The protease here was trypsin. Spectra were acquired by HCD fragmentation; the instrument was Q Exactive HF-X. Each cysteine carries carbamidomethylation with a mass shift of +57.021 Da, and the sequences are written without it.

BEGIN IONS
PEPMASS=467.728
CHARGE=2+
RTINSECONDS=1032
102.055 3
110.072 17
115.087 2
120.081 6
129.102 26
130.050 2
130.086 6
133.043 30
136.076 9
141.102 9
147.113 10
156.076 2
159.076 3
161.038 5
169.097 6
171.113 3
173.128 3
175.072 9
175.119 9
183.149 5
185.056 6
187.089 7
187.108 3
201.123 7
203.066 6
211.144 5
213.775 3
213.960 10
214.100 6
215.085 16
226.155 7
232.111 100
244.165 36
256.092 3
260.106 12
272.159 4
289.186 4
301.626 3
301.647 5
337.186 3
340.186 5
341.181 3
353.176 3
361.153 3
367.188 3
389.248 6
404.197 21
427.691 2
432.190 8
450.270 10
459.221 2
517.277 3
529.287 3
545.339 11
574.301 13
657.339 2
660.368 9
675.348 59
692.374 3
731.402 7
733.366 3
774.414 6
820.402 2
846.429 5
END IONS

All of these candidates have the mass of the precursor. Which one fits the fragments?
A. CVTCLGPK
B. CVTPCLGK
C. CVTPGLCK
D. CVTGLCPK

D: CVTGLCPK. For the b and y ions, the match counts are 7 for A, 6 for B, 6 for C and 9 for D.

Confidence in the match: firm
Peaks accounted for: 147.113 [y1], 244.165 [y2], 404.197 [y3], 517.277 [y4], 574.301 [y5], 675.348 [y6], 774.414 [y7], 260.106 [b2], 361.153 [b3], 129.102 [y1-H2O], 130.086 [y1-NH3], 226.155 [y2-H2O], 657.339 [y6-H2O], 133.043 [a1], 232.111 [a2], 159.076 [int(TG)], 171.113 [int(GL)], 173.128 [int(VT-CO)], 201.123 [int(VT)], 272.159 [int(TGL)], 432.190 [int(TGLC)]